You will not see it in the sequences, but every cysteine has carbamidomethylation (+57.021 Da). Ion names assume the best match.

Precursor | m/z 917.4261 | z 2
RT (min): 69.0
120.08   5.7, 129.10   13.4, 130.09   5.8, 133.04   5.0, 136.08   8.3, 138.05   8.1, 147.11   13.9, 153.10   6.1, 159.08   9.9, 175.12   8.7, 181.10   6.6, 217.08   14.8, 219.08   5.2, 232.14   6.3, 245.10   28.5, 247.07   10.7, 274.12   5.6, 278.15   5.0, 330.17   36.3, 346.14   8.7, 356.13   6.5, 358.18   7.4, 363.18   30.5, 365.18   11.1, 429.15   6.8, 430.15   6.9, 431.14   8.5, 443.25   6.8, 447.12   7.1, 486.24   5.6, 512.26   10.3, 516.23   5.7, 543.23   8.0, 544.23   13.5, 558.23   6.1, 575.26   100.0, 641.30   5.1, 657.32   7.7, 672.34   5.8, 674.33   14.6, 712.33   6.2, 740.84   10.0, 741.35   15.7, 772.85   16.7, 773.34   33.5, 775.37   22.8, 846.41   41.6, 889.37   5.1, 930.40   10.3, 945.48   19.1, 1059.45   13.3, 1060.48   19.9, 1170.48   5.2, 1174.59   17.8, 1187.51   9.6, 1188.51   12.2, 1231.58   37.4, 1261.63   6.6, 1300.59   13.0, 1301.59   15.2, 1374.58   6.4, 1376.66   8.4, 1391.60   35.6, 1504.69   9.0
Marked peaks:
mz,ion
575.26,y5
846.41,y8
1231.58,y12
330.17,b3
1391.60,y13
363.18,y3
775.37,y7
945.48,y9
217.08,b2
674.33,y6
247.07,int(DM)
1504.69,y14
175.12,y1
443.25,b4
1374.58,y13-NH3
232.14,y2
558.23,y5-NH3
274.12,int(LC)
219.08,int(DM-CO)
889.37,b8
133.04,Imm-C(cam)
Hits: {"TDILCGNDVATVPDMGR": 0.99}
Calculated mass: 1832.8397 Da; Error: -1.1 ppm; Backbone bonds with an ion: 12 of 16; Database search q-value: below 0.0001; Protein's organism: Dicentrarchus labrax; Observed mass: 1832.838 Da
Likely co-fragmented peptide: TGEPM[+15.9949]LQESMAEFSMK (2+), giving y1 147.11, b2 159.08, y2 278.15, y3 365.18, y4 512.26, y5 641.30, y6 712.33, b7 773.34, y8 930.40, y9 1059.45, y10 1187.51, y11 1300.59

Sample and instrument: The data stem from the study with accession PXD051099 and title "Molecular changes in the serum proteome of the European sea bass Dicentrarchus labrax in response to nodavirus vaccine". organism=Dicentrarchus labrax. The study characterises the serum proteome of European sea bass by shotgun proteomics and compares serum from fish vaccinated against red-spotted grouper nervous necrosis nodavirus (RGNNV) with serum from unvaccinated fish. Sample details: material: blood serum. Enzymatic digestion was performed using trypsin. The mass spectrometer used for acquisition was Orbitrap Exploris 480.